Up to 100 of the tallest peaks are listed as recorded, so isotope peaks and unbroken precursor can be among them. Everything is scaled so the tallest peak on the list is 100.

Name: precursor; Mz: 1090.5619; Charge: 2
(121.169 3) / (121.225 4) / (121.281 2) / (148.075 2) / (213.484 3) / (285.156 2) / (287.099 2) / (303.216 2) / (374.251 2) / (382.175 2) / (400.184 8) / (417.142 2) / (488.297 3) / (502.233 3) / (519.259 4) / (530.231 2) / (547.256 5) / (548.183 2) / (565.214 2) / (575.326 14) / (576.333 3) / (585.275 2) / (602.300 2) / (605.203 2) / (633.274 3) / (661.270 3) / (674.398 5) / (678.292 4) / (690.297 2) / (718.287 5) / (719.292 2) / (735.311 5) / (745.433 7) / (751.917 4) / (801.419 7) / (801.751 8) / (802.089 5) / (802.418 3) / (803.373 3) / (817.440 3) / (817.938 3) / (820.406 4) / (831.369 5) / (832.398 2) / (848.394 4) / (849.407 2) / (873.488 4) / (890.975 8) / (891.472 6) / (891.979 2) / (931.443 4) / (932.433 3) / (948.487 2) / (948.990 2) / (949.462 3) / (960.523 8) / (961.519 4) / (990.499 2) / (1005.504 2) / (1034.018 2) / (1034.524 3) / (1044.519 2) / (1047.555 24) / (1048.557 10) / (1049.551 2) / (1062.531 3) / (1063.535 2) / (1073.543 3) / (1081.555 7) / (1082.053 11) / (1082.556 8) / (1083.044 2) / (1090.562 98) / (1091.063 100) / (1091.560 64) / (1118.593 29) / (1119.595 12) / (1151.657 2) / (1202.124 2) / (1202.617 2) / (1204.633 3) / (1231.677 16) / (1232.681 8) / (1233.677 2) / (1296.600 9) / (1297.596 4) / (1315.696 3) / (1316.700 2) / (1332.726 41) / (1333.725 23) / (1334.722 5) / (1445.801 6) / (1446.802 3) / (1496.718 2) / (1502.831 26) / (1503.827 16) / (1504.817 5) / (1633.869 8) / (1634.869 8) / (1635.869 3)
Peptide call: LGNDFMGITLASSQAVSNARK [near certain, 99%]
Modifications: none | Elemental formula: C92H154N28O31S | Theoretical neutral mass: 2179.1056 Da | Intensity explained: 87% | Backbone bonds with an ion: 19 of 20 | Neutral mass: 2179.109 Da
Annotated peaks:
- p++ isotope, 1091.063
- p++, 1090.562
- p++ 2nd isotope, 1091.560
- y13+, 1332.726
- y11+, 1118.593
- y15+, 1502.831
- y10+, 1047.555
- y13+ isotope, 1333.725
- y15+ isotope, 1503.827
- y12+, 1231.677
- y5+, 575.326
- y11+ isotope, 1119.595
- p-NH3++, 1082.053
- y10+ isotope, 1048.557
- y9+, 960.523
- y16+, 1633.869
- y17++, 890.975
- p-NH3++ isotope, 1082.556
- b4+, 400.184
- y16+ isotope, 1634.869
- y12+ isotope, 1232.681
- p-H2O++, 1081.555
- y7+, 745.433
- y17++ isotope, 891.472
- y14+, 1445.801
- y13+ 2nd isotope, 1334.722
- b7-NH3+, 718.287
- b8-NH3+, 831.369
- b7+, 735.311
- y6+, 674.398
- b5+, 547.256
- b6+, 678.292
- b8+, 848.394
- a5+, 519.259
- y8+, 873.488
- y9+ isotope, 961.519
- b9-H2O+, 931.443
- a8+, 820.406
- y15++, 751.917
- y14+ isotope, 1446.802
- y4+, 488.297
- y5+ isotope, 576.333
- y16++, 817.440
- y16++ isotope, 817.938
- y16+ 2nd isotope, 1635.869
- b6-NH3+, 661.270
- b10+, 1062.531
- y13-NH3+, 1315.696
- y20++ isotope, 1034.524
- y19++, 1005.504
- b10+ isotope, 1063.535
- b3+, 285.156
- b10-H2O+, 1044.519
- y3+, 374.251
- y18++, 948.487
- b4-H2O+, 382.175
- y2+, 303.216
- b5-NH3+, 530.231
- y12+ 2nd isotope, 1233.677
- y17++ 2nd isotope, 891.979
- y20++, 1034.018
- y18++ isotope, 948.990
- b7-NH3+ isotope, 719.292
- y13-NH3+ isotope, 1316.700
- int(GND), 287.099

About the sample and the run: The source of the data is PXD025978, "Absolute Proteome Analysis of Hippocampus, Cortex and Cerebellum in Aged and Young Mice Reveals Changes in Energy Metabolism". The sample comes from Mus musculus. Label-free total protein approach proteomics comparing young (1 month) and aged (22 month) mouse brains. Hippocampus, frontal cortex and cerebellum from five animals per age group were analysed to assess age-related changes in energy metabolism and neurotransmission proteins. The proteins were cleaved with trypsin. Which instrument and fragmentation? Q Exactive HF and HCD.